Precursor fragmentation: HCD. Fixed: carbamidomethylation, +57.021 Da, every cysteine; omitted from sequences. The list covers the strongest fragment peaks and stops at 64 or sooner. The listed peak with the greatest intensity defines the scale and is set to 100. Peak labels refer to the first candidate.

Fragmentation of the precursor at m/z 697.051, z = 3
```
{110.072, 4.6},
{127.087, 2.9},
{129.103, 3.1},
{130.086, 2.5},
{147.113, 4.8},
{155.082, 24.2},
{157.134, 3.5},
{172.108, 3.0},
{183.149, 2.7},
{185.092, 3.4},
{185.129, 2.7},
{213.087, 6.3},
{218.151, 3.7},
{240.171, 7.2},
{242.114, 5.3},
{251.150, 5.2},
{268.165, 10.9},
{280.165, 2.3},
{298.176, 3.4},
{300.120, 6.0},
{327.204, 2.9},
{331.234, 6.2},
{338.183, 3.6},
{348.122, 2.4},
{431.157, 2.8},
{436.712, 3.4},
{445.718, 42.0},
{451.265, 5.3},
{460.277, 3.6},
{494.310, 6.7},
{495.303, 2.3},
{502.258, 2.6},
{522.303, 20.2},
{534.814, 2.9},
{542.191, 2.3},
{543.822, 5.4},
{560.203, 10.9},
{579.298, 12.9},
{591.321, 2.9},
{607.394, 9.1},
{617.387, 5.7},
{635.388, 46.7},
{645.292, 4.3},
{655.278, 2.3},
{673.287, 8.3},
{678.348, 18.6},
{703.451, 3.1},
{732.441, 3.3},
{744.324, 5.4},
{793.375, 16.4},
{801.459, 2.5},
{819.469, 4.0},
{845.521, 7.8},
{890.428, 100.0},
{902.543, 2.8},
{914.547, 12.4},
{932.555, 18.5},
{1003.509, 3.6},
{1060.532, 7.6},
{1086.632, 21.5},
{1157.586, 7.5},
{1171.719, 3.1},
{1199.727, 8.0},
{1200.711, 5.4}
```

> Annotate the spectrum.
y1 at 147.113 | y2 at 218.151 | y3 at 331.234 | y4 at 460.277 | y5 at 591.321 | y6 at 678.348 | y7 at 793.375 | y8 at 890.428 | y8++ at 445.718 | y9 at 1003.509 | y9++ at 502.258 | y10 at 1060.532 | y11 at 1157.586 | y11++ at 579.298 | b2 at 185.129 | b5 at 522.303 | b6 at 635.388 | b7 at 732.441 | b8 at 845.521 | b9 at 932.555 | b11 at 1086.632 | b11++ at 543.822 | b12 at 1199.727 | y1-H2O at 129.103 | y1-NH3 at 130.086 | y8-H2O++ at 436.712 | b9-H2O at 914.547 | b11-H2O++ at 534.814 | a2 at 157.134 | a5 at 494.310 | a6 at 607.394 | a12 at 1171.719 | internal PG-CO at 127.087 | internal PG at 155.082 | internal SP at 185.092 | internal PD at 213.087 | internal SPG at 242.114 | internal LH at 251.150 | internal PGL at 268.165 | internal PLS-H2O at 280.165 | internal PLS at 298.176 | internal PDS at 300.120 | internal SLH at 338.183 | internal SME at 348.122 | internal PDSM at 431.157 | internal SLHL at 451.265 | internal PDSME at 560.203 | internal PDSMEL at 673.287 | immonium H at 110.072

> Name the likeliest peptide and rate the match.
1) LASLHLPLSPGLPDSMELAK: 99%

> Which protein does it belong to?
Homeobox protein aristaless-like 3 (ALX3, O95076), residues 129 to 148.